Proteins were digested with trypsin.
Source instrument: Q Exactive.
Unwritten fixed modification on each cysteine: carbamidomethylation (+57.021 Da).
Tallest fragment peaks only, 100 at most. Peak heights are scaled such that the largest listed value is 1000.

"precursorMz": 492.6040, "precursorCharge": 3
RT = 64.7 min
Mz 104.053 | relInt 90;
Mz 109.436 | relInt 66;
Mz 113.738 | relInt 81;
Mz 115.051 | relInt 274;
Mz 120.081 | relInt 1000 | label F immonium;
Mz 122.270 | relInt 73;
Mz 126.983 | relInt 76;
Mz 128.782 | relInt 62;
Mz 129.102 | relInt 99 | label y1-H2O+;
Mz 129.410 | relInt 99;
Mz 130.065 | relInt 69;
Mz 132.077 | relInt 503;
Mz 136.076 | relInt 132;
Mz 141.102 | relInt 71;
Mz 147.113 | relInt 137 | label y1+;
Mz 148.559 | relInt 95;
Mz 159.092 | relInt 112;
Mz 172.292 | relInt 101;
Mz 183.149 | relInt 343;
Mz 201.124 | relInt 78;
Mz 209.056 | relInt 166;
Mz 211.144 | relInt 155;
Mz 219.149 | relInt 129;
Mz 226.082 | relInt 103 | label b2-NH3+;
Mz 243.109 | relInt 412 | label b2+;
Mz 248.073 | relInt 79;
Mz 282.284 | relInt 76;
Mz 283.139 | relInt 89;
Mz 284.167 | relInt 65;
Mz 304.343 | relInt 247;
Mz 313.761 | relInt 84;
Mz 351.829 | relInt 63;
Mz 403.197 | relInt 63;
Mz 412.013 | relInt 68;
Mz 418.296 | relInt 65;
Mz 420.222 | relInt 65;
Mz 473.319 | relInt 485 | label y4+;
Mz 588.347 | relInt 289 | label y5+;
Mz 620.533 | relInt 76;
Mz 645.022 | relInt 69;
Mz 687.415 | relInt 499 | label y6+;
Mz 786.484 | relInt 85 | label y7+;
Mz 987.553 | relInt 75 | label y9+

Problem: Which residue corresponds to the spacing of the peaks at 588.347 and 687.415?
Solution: The residue mass of valine (V) is 99.068, which matches the gap of 99.068.

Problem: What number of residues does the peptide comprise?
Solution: Peptide length = 13 residues.

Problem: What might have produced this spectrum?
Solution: NQVFNSVVDGLRK (confident)

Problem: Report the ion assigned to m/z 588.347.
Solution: The peak at m/z 588.347 is assigned to y5+, which represents the last 5 residues (DGLRK), charge 1+.

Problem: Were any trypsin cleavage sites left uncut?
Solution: 1 found, after R12.

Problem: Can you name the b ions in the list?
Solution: b2.